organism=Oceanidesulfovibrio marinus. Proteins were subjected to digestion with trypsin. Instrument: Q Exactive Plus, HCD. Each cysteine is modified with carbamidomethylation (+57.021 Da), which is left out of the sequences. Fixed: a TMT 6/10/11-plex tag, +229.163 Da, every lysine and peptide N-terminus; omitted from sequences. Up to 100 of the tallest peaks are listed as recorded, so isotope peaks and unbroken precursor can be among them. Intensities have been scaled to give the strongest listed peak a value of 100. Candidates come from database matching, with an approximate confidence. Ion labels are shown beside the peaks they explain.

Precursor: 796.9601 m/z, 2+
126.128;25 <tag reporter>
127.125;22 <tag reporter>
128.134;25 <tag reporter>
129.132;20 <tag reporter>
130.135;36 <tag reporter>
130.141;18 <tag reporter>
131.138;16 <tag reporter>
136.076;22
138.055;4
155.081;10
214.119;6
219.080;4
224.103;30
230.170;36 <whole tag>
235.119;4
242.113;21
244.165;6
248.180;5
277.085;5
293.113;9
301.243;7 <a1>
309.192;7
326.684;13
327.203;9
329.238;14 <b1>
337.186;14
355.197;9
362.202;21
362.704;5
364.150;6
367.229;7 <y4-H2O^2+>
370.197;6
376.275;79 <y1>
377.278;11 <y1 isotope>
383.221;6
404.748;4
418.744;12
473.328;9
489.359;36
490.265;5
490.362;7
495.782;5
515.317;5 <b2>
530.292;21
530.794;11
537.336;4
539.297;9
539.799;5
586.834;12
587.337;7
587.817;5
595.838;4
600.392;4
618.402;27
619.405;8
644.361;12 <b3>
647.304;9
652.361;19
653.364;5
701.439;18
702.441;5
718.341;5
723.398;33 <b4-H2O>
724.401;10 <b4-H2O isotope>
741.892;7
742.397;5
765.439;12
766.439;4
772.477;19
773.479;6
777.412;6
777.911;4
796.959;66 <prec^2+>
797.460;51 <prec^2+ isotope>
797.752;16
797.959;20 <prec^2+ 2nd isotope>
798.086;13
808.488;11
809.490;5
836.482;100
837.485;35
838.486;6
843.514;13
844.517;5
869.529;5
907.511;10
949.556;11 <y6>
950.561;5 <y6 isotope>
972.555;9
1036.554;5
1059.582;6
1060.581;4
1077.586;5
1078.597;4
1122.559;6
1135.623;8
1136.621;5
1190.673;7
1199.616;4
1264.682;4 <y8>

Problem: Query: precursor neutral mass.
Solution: The neutral mass is 1591.906 Da, from (m/z − 1.00728) × 2.

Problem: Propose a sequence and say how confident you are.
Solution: VWEPTLFDK - very strong, 98%
Further peaks fit a co-eluting peptide: HGIDALPGSLYEAAM(+15.99)ELK (3+), giving 489.36 = y2; 537.34 = b3; 618.40 = y3; 652.36 = b4; 765.44 = y4; 836.48 = b6; 907.51 = y6; 1036.55 = y7; 1077.59 = b9; 1190.67 = b10; 1199.62 = y8